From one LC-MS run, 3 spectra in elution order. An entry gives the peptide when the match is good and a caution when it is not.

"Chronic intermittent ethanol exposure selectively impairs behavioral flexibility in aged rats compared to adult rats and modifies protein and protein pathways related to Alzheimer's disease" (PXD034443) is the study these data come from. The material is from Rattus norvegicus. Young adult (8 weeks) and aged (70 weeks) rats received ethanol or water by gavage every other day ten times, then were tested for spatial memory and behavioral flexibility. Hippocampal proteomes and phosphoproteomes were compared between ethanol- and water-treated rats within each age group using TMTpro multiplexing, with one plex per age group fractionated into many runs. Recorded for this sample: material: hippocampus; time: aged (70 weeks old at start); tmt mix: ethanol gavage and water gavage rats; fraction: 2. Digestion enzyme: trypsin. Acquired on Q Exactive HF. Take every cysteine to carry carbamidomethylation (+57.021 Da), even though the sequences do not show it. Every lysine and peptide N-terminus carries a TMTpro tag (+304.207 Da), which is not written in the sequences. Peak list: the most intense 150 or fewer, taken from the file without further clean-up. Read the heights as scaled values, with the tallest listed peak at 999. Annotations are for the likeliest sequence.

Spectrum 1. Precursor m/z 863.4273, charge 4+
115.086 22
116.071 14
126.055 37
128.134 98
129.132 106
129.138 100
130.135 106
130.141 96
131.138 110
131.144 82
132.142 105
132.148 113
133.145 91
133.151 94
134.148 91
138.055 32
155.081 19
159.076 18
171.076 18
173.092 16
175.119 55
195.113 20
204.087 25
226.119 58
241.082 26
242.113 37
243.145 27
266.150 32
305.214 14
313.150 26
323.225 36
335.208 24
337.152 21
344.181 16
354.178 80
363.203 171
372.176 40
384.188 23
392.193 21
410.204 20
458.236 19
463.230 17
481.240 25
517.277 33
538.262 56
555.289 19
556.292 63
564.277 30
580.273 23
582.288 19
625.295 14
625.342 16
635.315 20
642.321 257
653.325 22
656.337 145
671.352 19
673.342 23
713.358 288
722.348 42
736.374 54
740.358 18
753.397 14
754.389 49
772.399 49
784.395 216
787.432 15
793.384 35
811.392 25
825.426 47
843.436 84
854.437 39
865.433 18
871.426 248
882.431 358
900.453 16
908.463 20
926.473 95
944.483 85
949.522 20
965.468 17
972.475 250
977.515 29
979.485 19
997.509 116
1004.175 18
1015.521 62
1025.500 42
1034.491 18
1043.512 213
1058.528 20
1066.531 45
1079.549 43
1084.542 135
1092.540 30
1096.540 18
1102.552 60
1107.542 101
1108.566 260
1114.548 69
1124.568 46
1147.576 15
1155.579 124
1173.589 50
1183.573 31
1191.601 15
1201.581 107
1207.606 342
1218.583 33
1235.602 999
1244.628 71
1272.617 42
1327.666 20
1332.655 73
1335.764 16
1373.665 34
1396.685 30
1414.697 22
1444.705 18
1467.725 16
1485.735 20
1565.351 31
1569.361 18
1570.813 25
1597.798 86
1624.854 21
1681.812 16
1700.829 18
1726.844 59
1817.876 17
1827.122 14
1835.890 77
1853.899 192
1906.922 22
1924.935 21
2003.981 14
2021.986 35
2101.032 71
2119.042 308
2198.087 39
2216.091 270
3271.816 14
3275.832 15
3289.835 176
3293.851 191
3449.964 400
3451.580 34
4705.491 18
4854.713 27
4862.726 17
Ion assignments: none
Match: not identified
Observed mass: 3449.680 Da

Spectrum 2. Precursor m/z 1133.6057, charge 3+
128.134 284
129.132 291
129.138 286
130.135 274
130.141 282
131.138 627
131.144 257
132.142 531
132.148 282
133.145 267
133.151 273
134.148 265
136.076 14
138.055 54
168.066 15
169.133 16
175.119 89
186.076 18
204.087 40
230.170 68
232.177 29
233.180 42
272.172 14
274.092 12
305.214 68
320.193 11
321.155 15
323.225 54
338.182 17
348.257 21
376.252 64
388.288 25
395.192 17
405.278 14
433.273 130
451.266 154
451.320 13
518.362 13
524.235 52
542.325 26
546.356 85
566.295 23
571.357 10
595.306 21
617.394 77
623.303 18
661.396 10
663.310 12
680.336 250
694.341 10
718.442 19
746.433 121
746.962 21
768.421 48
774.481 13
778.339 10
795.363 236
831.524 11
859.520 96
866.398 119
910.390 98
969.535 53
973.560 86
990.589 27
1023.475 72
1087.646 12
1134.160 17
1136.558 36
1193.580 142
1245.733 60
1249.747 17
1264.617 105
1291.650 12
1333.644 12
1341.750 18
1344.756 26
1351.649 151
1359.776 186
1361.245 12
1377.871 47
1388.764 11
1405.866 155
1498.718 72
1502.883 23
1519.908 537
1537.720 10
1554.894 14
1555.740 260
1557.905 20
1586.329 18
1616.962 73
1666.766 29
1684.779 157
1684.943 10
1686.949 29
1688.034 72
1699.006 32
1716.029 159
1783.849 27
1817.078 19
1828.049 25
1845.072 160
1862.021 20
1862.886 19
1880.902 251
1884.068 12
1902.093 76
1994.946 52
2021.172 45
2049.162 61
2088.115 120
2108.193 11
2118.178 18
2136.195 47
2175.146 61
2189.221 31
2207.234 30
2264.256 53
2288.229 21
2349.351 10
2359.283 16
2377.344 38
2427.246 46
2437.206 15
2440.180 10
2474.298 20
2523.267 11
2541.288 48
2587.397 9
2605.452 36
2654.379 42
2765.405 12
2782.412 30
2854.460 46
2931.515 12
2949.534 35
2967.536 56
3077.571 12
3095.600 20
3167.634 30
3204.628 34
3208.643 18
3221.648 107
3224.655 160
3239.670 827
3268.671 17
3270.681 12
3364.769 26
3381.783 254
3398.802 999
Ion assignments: none
Match: no confident match
Observed mass: 3397.795 Da

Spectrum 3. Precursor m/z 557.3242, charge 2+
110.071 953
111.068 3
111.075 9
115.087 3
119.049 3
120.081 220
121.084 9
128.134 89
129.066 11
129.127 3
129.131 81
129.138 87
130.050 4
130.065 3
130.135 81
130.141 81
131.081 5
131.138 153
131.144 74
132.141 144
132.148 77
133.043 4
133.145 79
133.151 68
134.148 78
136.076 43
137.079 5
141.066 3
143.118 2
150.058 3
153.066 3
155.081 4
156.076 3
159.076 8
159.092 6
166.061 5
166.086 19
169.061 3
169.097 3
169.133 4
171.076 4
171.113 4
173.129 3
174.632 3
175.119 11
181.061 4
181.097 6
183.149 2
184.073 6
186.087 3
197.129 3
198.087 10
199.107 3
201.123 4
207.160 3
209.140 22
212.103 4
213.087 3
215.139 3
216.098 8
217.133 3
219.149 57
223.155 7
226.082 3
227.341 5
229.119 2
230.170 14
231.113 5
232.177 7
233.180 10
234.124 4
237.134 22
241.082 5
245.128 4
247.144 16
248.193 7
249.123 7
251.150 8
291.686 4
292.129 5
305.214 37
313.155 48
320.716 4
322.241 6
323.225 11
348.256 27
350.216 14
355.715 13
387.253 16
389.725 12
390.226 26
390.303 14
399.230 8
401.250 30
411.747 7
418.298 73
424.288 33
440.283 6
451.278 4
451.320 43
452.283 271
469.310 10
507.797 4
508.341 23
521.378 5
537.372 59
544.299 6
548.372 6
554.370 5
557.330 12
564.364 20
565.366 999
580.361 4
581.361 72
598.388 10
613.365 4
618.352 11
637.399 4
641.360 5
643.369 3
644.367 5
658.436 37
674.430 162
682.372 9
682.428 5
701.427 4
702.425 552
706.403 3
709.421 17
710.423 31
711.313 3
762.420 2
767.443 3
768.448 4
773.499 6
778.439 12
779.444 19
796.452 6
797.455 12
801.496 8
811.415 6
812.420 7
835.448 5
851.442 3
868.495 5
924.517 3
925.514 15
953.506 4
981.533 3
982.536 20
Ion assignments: none
Match: unidentified
Observed mass: 1112.634 Da